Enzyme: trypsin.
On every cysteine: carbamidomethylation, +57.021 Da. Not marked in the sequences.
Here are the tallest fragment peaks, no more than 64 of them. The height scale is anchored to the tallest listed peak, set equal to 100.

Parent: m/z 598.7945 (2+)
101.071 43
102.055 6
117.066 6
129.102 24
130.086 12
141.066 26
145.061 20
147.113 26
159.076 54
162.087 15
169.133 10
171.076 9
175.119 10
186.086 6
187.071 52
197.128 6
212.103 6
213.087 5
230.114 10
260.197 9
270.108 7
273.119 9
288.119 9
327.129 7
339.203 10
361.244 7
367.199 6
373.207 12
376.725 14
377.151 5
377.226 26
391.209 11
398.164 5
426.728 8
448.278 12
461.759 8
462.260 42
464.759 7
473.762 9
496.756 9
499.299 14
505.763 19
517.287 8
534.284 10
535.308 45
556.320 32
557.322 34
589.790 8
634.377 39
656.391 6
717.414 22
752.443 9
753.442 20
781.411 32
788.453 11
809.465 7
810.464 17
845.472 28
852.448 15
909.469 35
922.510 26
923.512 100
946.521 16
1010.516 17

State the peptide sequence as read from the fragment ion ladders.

From precursor m/z 598.7945 and charge 2+, the neutral mass comes to 1195.574 Da.

y ions read from the C-terminal end; the starting point is water plus a proton (19.018):
y1 147.113: +128.095 = K
y2 260.197: +113.084 = L/I
y3 361.244: +101.047 = T
y4 448.278: +87.034 = S
y5 535.308: +87.030 = S
y6 634.377: +99.069 = V
y7 781.411: +147.034 = M(+15.99)
y8 852.448: +71.037 = A
y9 909.469: +57.021 = G
y10 1010.516: +101.047 = T
From the final y ion to the full peptide (MH+): 186.07 = maybe W, or A + D, or E + G; order not shown

With a proton (1.007) as the starting point, the b ladder from the N-terminus reads:
b? 187.071: +186.064 = maybe W, or A + D, or E + G; order not shown
b? 288.119: +101.048 = T

Sequence with mass gaps: [186.064]TGAM[Oxidation]VSSTLK. Any L could be I.

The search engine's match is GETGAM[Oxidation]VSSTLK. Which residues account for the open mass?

The gap of 186.064 is GE, calculated 186.064.
Peptide mass: 1195.575 Da (calculated).

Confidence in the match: high, 99%
Peaks accounted for:
* 102.055 = imm E
* 129.102 = y1-H2O
* 130.086 = y1-NH3
* 147.113 = y1
* 159.076 = a2
* 187.071 = b2
* 212.103 = int(TGA-H2O)
* 230.114 = int(TGA)
* 260.197 = y2
* 270.108 = b3-H2O
* 288.119 = b3
* 327.129 = b4-H2O
* 361.244 = y3
* 377.151 = int(TGAM[Oxidation])
* 391.209 = y7 2+
* 398.164 = b5-H2O
* 426.728 = y8 2+
* 448.278 = y4
* 473.762 = y10-CH4SO 2+
* 496.756 = y10-H2O 2+
* 505.763 = y10 2+
* 535.308 = y5
* 589.790 = prec-H2O 2+
* 634.377 = y6
* 717.414 = y7-CH4SO
* 781.411 = y7
* 788.453 = y8-CH4SO
* 845.472 = y9-CH4SO
* 852.448 = y8
* 909.469 = y9
* 946.521 = y10-CH4SO
* 1010.516 = y10